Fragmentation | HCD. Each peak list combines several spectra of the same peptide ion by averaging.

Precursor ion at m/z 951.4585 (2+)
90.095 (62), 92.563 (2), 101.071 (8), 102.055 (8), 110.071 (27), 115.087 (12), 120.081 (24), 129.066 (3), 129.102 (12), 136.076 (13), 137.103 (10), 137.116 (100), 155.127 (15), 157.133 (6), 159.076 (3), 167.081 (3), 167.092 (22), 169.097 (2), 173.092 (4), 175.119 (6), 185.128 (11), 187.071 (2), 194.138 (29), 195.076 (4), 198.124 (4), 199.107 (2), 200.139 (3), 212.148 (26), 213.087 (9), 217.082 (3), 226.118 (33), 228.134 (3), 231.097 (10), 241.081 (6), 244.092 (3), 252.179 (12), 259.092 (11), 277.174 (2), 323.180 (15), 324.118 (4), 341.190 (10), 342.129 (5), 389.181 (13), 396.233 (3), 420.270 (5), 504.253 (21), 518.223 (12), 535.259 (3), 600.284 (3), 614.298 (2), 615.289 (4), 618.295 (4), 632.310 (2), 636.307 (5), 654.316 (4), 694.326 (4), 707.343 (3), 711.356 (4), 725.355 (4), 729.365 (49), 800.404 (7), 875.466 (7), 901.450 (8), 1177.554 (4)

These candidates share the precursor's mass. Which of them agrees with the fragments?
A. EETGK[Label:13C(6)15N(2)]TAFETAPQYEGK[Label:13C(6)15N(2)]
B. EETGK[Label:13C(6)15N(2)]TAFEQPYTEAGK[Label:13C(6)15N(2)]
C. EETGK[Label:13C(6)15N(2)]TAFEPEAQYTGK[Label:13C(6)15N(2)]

Select A (EETGK[Label:13C(6)15N(2)]TAFETAPQYEGK[Label:13C(6)15N(2)]).

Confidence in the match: confident
Matched peaks:
mz,ion
155.13,y1
212.15,y2
341.19,y3
504.25,y4
632.31,y5
729.37,y6
800.40,y7
901.45,y8
1177.55,y10
259.09,b2
654.32,b6
725.36,b7
137.12,y1-18
194.14,y2-18
323.18,y3-18
614.30,y5-18
615.29,y5-17
711.36,y6-18
241.08,b2-18
342.13,b3-18
535.26,b5-18
636.31,b6-18
707.34,b7-18
102.06,a1
231.10,a2
389.18,internal-PQY
396.23,internal-TGK[Label:13C(6)15N(2)]T
518.22,internal-PQYE
101.07,immonium Q
120.08,immonium F
136.08,immonium Y